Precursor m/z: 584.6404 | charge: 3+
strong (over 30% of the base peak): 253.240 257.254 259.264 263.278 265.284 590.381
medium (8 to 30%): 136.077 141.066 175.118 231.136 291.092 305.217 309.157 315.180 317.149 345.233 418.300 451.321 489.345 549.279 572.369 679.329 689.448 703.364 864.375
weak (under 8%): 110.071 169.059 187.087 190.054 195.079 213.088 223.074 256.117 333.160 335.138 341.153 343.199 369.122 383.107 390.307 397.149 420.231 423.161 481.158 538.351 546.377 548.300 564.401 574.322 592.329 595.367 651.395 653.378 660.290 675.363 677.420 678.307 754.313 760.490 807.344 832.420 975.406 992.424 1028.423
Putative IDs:
1. [TMTpro]-LATVAQGEEESASR | near certain, 99%
Mods: a TMTpro tag on the N-terminus | Elemental formula: C66[13C]7H123N19[15N]2O28 | Theoretical neutral mass: 1750.9022 Da | Backbone bonds with an ion: 9 of 13 | From protein: GRIP and coiled-coil domain-containing protein 2 (Gcc2, A0A8C2MZJ5) | Location: 1661-1674 | Precursor neutral mass: 1750.899 Da
What each peak is: y1 (175.118), y3-18 (315.180), a1 (390.307), b1 (418.300), b2 (489.345), b3-18 (572.369), b3 (590.381), y6-18 (660.290), y6 (678.307), b4 (689.448), b5 (760.490), y7 (807.344), y8 (864.375), y9-17 (975.406), y9 (992.424)

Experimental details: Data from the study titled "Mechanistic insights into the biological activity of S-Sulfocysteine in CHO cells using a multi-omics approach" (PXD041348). The biological source of the sample is Cricetulus griseus. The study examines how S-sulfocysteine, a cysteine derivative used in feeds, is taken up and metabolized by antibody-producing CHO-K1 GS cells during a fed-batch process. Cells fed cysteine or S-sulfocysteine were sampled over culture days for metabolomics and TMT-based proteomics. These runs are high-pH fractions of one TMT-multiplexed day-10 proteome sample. Conditions of this sample: run type: fraction series; strain: CHO-K1 GS; material: cells; extract: tryptic peptides, high pH reversed-phase fraction; fraction: fraction 1. Enzyme used for proteolysis: trypsin. Data acquired on timsTOF Pro.